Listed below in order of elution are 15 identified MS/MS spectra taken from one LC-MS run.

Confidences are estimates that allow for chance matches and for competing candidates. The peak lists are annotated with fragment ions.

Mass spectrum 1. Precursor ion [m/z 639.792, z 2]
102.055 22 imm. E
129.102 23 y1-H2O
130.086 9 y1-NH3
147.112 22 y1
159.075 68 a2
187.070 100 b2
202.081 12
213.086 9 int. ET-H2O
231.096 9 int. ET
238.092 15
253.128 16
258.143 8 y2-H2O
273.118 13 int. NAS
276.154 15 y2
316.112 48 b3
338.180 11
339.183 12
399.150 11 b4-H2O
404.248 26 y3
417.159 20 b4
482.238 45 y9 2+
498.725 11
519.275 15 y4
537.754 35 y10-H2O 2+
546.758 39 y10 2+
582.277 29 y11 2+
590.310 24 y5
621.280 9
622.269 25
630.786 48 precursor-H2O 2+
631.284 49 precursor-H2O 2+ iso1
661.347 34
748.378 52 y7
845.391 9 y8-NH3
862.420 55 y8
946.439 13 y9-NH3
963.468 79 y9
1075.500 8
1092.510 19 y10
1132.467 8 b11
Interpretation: DAETNASADKEK
Assignment confidence: very likely, 95%
Chemical formula: C50H83N15O24; Intensity explained: 86%; Cleavages seen: 10 of 11

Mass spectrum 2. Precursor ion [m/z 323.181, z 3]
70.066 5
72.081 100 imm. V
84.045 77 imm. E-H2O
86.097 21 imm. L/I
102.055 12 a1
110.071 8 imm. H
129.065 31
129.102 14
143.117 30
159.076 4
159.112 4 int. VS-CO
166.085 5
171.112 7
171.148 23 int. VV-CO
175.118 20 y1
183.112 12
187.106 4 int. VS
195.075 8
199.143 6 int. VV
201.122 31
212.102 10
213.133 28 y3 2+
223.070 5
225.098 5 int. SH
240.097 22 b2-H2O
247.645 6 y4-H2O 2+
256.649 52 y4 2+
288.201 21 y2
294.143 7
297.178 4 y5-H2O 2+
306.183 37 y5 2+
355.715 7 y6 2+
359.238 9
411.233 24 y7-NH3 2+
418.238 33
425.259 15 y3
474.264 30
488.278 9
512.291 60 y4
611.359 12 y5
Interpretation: EQVVSHLR
Assignment confidence: near certain, 99%
Chemical formula: C41H70N14O13; Intensity explained: 70%; Cleavages seen: 6 of 7

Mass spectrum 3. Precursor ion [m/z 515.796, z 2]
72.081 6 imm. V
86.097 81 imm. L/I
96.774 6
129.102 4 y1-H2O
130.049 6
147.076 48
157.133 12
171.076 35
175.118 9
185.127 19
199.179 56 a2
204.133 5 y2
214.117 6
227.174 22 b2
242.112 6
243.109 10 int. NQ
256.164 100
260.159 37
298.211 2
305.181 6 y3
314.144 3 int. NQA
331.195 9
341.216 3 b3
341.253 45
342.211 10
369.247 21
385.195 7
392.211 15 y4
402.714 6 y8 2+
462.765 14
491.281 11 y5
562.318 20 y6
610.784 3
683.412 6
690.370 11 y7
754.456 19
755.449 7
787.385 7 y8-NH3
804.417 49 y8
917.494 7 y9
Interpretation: LLNQAVSTGK
Assignment confidence: near certain, 99%
Chemical formula: C44H79N13O15; Intensity explained: 43%; Cleavages seen: 8 of 9

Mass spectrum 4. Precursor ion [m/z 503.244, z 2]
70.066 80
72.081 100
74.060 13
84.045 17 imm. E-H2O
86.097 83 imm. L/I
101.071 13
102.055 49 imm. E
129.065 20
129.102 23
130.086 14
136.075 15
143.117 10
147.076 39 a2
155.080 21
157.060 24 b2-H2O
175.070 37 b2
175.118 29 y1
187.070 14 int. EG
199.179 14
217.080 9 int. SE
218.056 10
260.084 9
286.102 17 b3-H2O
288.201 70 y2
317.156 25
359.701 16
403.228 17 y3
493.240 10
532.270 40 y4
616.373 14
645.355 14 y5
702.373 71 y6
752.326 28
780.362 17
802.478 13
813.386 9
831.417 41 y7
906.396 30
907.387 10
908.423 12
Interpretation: SSEGLEDLR
Assignment confidence: near certain, 99%
Chemical formula: C40H68N12O18; Intensity explained: 52%; Cleavages seen: 7 of 8

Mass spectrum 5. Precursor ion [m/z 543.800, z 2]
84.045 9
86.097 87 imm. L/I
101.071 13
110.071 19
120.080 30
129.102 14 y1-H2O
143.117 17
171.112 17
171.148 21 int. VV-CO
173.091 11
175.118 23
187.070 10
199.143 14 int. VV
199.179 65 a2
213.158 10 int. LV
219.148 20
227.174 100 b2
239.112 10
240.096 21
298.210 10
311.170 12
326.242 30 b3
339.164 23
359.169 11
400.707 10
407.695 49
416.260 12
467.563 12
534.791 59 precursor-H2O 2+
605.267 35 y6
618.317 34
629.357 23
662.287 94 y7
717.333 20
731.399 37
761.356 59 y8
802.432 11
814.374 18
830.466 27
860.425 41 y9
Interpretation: LLVVGPSGC[Carbamidomethyl]GK
Assignment confidence: very likely, 90%
Chemical formula: C47H83N13O14S; Intensity explained: 55%; Cleavages seen: 4 of 10

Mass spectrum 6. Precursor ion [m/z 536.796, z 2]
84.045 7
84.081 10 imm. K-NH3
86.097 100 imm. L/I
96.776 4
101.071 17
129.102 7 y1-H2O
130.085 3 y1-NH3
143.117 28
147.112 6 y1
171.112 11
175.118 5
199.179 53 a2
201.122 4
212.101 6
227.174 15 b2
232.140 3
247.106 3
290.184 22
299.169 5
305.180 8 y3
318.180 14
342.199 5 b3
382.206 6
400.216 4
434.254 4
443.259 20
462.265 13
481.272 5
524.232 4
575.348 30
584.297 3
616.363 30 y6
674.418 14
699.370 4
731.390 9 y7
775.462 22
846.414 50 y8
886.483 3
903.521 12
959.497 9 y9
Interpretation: LLDDPTIASK
Assignment confidence: near certain, 99%
Chemical formula: C47H81N11O17; Intensity explained: 53%; Cleavages seen: 6 of 9

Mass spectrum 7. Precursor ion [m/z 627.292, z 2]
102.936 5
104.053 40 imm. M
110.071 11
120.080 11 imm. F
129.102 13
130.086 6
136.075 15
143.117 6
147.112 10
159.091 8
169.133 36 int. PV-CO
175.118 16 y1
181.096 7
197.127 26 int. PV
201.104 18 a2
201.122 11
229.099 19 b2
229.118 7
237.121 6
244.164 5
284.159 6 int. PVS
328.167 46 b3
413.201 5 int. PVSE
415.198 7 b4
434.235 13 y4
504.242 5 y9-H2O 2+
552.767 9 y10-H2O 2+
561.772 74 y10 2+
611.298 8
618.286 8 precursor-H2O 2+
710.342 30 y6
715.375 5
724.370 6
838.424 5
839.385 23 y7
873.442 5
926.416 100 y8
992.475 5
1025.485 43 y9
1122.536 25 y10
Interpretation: MPVSEFEATSR
Assignment confidence: near certain, 99%
Chemical formula: C53H84N14O19S; Intensity explained: 80%; Cleavages seen: 7 of 10

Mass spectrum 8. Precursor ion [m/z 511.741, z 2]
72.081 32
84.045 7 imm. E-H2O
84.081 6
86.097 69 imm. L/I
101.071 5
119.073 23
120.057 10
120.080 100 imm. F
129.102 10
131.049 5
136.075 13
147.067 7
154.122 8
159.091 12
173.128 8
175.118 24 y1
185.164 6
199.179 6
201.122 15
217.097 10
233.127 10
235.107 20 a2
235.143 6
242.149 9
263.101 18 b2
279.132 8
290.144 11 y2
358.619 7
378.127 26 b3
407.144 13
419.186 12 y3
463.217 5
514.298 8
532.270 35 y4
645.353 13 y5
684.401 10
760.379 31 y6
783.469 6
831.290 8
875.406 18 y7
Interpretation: FDDILEDR
Assignment confidence: near certain, 99%
Chemical formula: C44H67N11O17; Intensity explained: 59%; Cleavages seen: 7 of 7

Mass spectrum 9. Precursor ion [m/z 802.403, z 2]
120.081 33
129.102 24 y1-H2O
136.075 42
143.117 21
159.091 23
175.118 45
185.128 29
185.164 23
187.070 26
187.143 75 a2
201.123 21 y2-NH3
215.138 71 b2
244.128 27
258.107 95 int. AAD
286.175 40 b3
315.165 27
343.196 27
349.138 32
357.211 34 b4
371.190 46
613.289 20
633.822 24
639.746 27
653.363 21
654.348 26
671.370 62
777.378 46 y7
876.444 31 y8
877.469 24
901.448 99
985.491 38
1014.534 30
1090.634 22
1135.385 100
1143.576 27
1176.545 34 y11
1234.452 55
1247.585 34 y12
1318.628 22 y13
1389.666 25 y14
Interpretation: TLAAADNAVMLEDAAK
Assignment confidence: very likely, 90%
Chemical formula: C67H114N18O25S; Intensity explained: 36%; Cleavages seen: 6 of 15

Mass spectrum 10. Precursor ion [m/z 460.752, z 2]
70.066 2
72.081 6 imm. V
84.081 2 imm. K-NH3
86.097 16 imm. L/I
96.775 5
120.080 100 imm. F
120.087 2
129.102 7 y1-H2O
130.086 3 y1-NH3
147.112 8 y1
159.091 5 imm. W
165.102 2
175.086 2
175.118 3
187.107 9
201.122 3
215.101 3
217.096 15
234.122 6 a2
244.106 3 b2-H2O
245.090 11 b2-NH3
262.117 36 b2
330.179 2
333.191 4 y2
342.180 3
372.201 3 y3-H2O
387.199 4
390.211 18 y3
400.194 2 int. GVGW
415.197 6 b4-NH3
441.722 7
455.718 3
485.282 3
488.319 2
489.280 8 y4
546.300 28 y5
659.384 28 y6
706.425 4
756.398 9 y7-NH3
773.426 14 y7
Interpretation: FNLGVGWK
Assignment confidence: near certain, 99%
Chemical formula: C45H65N11O10; Intensity explained: 81%; Cleavages seen: 7 of 7

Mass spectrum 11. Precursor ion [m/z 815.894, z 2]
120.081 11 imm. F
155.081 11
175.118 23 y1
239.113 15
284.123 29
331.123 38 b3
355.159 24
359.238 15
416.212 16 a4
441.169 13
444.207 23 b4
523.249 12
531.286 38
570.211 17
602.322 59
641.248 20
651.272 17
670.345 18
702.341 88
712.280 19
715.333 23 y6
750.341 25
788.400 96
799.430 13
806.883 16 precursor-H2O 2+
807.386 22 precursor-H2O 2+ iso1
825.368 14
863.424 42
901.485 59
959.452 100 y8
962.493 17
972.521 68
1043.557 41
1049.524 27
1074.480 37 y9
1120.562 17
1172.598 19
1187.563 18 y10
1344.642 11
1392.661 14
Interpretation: TDNLLDPFPEEANR
Assignment confidence: very likely, 90%
Chemical formula: C70H107N19O26; Intensity explained: 28%; Cleavages seen: 6 of 13

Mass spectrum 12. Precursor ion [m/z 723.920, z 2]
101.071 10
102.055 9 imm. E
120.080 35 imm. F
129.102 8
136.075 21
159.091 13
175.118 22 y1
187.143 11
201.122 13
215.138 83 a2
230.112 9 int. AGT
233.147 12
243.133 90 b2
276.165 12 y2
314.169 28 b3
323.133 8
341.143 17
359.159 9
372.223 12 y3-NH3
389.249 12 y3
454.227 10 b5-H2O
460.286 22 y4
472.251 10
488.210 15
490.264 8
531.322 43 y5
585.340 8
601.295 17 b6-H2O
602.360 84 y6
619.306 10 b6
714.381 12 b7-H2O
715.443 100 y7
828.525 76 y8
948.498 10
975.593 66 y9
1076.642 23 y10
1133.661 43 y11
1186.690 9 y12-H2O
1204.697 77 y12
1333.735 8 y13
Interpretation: IEAGTFLIAAAITR
Assignment confidence: near certain, 99%
Chemical formula: C66H111N17O19; Intensity explained: 84%; Cleavages seen: 13 of 13

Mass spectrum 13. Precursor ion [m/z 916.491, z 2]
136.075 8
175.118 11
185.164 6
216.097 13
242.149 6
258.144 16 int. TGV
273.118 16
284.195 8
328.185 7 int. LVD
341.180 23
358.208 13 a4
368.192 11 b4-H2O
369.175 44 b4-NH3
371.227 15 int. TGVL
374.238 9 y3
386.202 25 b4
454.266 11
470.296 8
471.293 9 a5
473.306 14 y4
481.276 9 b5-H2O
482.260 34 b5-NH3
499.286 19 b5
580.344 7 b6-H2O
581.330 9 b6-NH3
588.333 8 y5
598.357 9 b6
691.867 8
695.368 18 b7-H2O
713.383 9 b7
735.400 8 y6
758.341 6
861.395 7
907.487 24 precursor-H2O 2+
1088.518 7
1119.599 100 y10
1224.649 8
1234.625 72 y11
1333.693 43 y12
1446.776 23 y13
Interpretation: QTGVLVDPSSLFDVQVK
Assignment confidence: near certain, 99%
Chemical formula: C82H134N20O27; Intensity explained: 79%; Cleavages seen: 8 of 16

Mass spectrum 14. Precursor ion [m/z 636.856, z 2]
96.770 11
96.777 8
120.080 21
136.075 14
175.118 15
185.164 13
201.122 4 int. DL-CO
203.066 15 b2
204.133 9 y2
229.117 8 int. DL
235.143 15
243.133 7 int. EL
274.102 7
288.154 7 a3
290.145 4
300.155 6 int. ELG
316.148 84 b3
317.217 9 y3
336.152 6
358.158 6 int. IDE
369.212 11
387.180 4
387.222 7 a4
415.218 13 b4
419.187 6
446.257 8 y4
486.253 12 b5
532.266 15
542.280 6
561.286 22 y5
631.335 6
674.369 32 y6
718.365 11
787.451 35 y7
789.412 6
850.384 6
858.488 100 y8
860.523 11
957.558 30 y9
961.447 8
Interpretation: SDLVALIDELGK
Assignment confidence: near certain, 99%
Chemical formula: C56H97N13O20; Intensity explained: 67%; Cleavages seen: 9 of 11

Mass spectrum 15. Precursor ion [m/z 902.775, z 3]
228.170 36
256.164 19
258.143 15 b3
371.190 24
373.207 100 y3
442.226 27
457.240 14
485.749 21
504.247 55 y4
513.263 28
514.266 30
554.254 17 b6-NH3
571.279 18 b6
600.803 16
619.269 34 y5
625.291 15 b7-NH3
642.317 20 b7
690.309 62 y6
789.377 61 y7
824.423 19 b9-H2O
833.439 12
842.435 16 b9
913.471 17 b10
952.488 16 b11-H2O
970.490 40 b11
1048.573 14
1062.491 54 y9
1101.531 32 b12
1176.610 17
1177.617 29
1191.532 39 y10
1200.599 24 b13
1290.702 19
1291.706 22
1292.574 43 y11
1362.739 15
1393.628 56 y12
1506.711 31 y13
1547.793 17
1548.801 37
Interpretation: SGLQNAASIAGMVLTTEC[Carbamidomethyl]IVADMPEK
Assignment confidence: near certain, 99%
Chemical formula: C113H192N30O40S3; Intensity explained: 66%; Cleavages seen: 17 of 25

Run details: Sample conditions: organism: Synechococcus; treatment: cyanophage infection. The digest was prepared with trypsin. Spectra were recorded on Q Exactive using HCD fragmentation.